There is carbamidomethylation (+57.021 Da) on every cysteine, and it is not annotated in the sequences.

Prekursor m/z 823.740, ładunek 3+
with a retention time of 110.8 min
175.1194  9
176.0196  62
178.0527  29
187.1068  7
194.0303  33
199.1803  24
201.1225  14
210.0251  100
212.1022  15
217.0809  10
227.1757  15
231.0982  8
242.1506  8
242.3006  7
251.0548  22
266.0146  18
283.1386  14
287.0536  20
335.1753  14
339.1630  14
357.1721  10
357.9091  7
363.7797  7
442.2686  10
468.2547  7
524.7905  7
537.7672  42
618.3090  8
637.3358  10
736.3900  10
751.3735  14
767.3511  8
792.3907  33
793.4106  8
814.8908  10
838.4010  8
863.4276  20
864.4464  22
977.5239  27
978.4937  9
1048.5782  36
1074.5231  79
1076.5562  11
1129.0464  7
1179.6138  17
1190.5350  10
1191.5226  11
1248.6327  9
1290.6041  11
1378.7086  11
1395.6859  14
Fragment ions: [(335.1753, "y3 +GMK"), (792.3907, "y8"), (863.4276, "y9 +A"), (1074.5231, "y11 +PN"), (537.7672, "y11^2+"), (1290.6041, "y13 +SE"), (227.1757, "b2 +LI"), (637.3358, "b6"), (736.3900, "b7 +V"), (793.4106, "b8 +G"), (864.4464, "b9 +A"), (977.5239, "b10 +L"), (1048.5782, "b11 +A"), (524.7905, "b11^2+"), (1179.6138, "b12 +M"), (1395.6859, "b14 +SE"), (1248.6327, "b13-18"), (199.1803, "a2"), (201.1225, "int IS"), (212.1022, "int PN"), (217.0809, "int SE"), (242.1506, "int GAL"), (283.1386, "int PNA")]
Proposed peptide: LISGEHVGALAMSEPNAGSDVVGMK
Est. probability: 0.99
Other contenders: nothing close
Monoisotopic mass: 2468.2039 Da
Backbone bonds with an ion: 12 of 24
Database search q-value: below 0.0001
Observed mass: 2468.198 Da
Residues whose order the peaks leave open: S3-H6, S13-E14, P15-N16, G18-V22, G23-K25

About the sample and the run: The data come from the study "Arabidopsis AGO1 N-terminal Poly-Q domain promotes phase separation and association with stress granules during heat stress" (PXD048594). Sample origin: Arabidopsis thaliana. Conditions of this sample: material: seedlings, GFP immunoprecipitate. Proteins were subjected to digestion with trypsin. Mass spectrometer used: Q Exactive Plus.